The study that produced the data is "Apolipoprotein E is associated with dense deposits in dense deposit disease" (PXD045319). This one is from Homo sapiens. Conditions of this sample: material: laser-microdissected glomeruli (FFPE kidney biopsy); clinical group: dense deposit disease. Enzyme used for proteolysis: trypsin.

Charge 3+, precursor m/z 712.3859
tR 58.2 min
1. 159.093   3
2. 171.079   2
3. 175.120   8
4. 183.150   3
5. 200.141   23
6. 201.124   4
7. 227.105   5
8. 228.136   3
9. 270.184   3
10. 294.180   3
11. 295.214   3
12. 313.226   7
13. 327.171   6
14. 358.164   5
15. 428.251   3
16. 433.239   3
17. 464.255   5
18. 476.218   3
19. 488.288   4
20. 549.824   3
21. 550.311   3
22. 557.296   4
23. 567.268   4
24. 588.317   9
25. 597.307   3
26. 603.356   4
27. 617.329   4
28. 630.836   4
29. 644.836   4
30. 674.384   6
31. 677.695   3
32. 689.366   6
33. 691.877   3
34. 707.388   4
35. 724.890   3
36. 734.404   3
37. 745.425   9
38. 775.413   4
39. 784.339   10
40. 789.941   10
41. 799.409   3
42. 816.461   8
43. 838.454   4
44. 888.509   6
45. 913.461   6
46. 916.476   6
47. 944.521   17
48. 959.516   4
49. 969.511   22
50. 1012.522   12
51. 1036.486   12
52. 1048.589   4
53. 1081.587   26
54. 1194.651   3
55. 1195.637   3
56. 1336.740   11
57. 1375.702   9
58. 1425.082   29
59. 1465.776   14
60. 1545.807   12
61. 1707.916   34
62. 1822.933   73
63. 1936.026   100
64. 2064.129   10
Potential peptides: unidentified
Measured neutral mass: 2134.136 Da